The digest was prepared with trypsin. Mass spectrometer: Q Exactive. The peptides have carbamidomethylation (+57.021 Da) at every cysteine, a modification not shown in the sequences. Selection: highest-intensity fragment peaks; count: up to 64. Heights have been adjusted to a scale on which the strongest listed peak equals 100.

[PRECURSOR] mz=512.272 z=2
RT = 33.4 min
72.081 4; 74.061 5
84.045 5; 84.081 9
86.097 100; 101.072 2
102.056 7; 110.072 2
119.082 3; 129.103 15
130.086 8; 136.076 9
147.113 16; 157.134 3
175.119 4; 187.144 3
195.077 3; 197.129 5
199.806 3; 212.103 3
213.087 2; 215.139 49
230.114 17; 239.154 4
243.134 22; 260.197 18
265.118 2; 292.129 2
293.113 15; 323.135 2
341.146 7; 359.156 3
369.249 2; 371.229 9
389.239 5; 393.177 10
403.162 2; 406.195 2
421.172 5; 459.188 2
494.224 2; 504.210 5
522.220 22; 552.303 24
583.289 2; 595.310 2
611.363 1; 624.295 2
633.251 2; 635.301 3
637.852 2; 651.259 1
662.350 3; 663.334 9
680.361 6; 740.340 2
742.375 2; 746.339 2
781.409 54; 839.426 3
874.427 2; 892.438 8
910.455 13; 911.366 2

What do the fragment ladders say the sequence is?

Taking the precursor at m/z 512.272 with its charge of 2+, we get a neutral mass of 1022.529 Da.

The y series goes from the C-terminus, and its starting value is water plus a proton (19.018):
y1 147.113: +128.095 = K
y2 260.197: +113.084 = L/I
y3 389.239: +129.042 = E
y4 552.303: +163.064 = Y
y5 680.361: +128.058 = Q
y6 781.409: +101.048 = T
y7 910.455: +129.046 = E
Step from the final y ion to the whole peptide (MH+): 113.08 = L/I

With a proton (1.007) as the starting point, the b ladder from the N-terminus reads:
b2 243.134: +242.127 = a gap, perhaps E + L/I, or K + N
b? 635.301: +392.167 = an unassigned stretch
Step from the final b ion to the whole peptide (MH+ - H2O): 370.23 = an unassigned stretch

The match is LETQYEIK (calculated mass 1022.528 Da). Caveat: nothing in these steps tells L from I.

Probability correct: 99%
Matched peaks: 74.061 (immonium T), 84.045 (immonium E-H2O), 84.081 (immonium K-NH3), 86.097 (immonium L/I), 101.072 (immonium Q), 102.056 (immonium E), 129.103 (y1-H2O), 130.086 (y1-NH3), 136.076 (immonium Y), 147.113 (y1), 212.103 (internal TQ-H2O), 215.139 (a2), 230.114 (internal TQ), 243.134 (b2), 260.197 (y2), 265.118 (internal YE-CO), 292.129 (internal QY), 293.113 (internal YE), 341.146 (internal ETQ-H2O), 359.156 (internal ETQ), 371.229 (y3-H2O), 389.239 (y3), 393.177 (internal TQY), 403.162 (internal QYE-H2O), 406.195 (internal YEI), 421.172 (internal QYE), 522.220 (internal ETQY), 552.303 (y4), 635.301 (b5), 662.350 (y5-H2O), 663.334 (y5-NH3), 680.361 (y5), 746.339 (b6-H2O), 781.409 (y6), 892.438 (y7-H2O), 910.455 (y7)